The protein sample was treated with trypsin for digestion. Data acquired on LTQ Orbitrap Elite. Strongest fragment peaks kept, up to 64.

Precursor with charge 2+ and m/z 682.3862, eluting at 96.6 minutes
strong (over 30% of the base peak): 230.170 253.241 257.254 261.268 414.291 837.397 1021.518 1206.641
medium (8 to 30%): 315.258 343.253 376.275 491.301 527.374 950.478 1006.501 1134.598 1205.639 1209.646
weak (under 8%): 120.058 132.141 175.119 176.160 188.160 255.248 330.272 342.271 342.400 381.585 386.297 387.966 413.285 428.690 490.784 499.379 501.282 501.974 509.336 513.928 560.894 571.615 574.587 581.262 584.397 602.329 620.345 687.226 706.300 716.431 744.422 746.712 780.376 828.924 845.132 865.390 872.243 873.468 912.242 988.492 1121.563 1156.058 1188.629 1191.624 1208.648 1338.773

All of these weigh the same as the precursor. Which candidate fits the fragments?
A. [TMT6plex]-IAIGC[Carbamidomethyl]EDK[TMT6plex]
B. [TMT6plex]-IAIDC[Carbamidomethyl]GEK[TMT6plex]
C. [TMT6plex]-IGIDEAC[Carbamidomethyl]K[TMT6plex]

Candidate A, [TMT6plex]-IAIGC[Carbamidomethyl]EDK[TMT6plex]. Matched b and y fragment ions: 14 for A, 8 for B and 4 for C.

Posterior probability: 99%
Fragment matches: 230.17 [whole tag]; 837.40 [y5]; 1021.52 [y7]; 414.29 [b2]; 376.28 [y1]; 343.25 [b1]; 315.26 [a1]; 950.48 [y6]; 527.37 [b3]; 491.30 [y2]; 988.49 [b7]; 780.38 [y4]; 873.47 [b6]; 386.30 [a2]; 499.38 [a3]; 602.33 [y3-H2O]; 584.40 [b4]; 620.35 [y3]; 716.43 [a5]; 744.42 [b5]